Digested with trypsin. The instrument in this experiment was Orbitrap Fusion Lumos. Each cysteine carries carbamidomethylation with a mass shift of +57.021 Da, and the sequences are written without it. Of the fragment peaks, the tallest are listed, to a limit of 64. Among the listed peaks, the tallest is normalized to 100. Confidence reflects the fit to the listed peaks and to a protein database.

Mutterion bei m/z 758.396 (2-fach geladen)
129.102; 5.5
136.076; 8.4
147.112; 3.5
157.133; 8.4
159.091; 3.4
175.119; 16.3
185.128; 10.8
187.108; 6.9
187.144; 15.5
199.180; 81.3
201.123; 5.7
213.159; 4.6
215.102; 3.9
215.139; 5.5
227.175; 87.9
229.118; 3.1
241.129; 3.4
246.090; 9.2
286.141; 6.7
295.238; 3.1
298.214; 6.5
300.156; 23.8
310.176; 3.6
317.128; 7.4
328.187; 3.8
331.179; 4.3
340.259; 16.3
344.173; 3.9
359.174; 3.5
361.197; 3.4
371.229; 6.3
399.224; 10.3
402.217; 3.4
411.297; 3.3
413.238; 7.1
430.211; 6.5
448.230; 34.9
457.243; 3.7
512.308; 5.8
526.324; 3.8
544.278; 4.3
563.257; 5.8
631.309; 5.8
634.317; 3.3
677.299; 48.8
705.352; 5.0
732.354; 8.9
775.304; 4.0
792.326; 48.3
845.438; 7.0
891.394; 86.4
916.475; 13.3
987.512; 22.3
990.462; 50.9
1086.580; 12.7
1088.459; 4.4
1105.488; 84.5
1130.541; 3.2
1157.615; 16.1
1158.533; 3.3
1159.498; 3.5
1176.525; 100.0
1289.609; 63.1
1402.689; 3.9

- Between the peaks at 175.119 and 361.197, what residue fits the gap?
  Gap 186.078: tryptophan (W), residue mass 186.079.

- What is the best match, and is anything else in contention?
  LLLADVVDNDSWR
Confidence: almost certain, 99%
Also possible: none found

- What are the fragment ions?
  y1 = 175.119, y2 = 361.197, y3 = 448.230, y4 = 563.257, y5 = 677.299, y6 = 792.326, y7 = 891.394, y8 = 990.462, y9 = 1105.488, y10 = 1176.525, y11 = 1289.609, y12 = 1402.689, b2 = 227.175, b3 = 340.259, b4 = 411.297, b5 = 526.324, y2-NH3 = 344.173, y6-NH3 = 775.304, y9-NH3 = 1088.459, y10-NH3 = 1159.498, a2 = 199.180, int. LA-CO = 157.133, int. LA = 185.128, int. DV-CO = 187.108, int. DV = 215.102, int. ADV = 286.141, int. LLA = 298.214, int. LAD = 300.156, int. LADV = 399.224, int. LLAD = 413.238, imm W = 159.091

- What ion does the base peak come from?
  m/z 1176.525 is y10: the last 10 residues (ADVVDNDSWR), charge 1+.

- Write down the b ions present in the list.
  b2, b3, b4 and b5.